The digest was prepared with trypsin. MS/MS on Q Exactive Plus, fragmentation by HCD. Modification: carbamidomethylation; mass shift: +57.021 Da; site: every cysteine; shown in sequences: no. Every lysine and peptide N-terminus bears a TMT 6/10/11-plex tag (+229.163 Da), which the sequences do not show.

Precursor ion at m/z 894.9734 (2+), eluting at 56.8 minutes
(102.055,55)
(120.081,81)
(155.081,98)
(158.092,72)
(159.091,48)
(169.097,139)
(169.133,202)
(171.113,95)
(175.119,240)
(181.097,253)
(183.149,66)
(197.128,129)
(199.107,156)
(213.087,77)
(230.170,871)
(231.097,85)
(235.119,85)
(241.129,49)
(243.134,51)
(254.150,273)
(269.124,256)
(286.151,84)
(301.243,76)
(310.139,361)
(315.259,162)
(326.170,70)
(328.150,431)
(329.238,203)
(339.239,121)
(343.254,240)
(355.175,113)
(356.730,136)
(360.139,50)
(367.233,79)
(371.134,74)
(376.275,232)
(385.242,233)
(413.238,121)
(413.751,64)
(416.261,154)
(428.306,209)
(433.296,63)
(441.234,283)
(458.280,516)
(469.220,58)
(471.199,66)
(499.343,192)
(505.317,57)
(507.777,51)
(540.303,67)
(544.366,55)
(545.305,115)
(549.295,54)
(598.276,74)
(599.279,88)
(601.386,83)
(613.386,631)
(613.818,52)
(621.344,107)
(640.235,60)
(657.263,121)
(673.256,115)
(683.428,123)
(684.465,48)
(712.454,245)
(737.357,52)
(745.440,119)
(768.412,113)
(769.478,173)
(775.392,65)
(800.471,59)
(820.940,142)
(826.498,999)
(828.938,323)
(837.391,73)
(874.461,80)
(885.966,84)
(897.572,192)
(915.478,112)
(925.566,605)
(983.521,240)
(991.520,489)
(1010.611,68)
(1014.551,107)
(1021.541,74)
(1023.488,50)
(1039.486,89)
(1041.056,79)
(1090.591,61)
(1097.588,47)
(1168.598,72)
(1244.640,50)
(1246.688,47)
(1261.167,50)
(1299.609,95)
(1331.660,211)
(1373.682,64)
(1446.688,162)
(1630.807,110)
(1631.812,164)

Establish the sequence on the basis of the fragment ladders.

Precursor m/z 894.9734, charge 2+, neutral mass 1787.932 Da.

Starting from water plus a proton (19.018), the y series reads from the C-terminus:
y1 175.119: +156.101 = R
y 416.261: +241.142 = maybe L/I + Q; order not shown
y 545.305: +129.044 = E
y 775.392: +230.087 = maybe E + T; order not shown
y 874.461: +99.069 = V
y 1168.598: +294.137 = maybe F + F
y 1331.660: +163.062 = Y
y 1446.688: +115.028 = D
Between the last y ion and the whole peptide (MH+): 342.25 = L/I with the terminal +229.16

b ladder, read from the N-terminal end, beginning with a proton (1.007):
b1 343.254: +342.247 = L/I with the terminal +229.16
b2 458.280: +115.026 = D
b3 621.344: +163.064 = Y
b4 768.412: +147.068 = F
b5 915.478: +147.066 = F
b6 1014.551: +99.073 = V
b8 1244.640: +230.089 = maybe E + T, or M + V; order not shown
b9 1373.682: +129.042 = E

That gives LDYFFV{230.089}E{241.142}R; these steps do not settle the rest. L = Leu or Ile.

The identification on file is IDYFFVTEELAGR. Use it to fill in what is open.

TE weighs 230.090, for the gap of 230.089.
LAG weighs 241.143, for the gap of 241.142.
Its calculated mass is 1787.930 Da, and the precursor gives 1787.932.

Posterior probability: 99%
Assignments: imm. E = 102.06, imm. F = 120.08, y1-NH3 = 158.09, y1 = 175.12, tag ion = 230.17, y3-NH3 = 286.15, a1 = 315.26, b1 = 343.25, y4 = 416.26, b2 = 458.28, y5 = 545.31, b3 = 621.34, b4 = 768.41, y7 = 775.39, y8 = 874.46, precursor-H2O++ = 885.97, b5 = 915.48, b6 = 1014.55, b7-H2O = 1097.59, y10 = 1168.60, b8 = 1244.64, y11 = 1331.66, b9 = 1373.68, y12 = 1446.69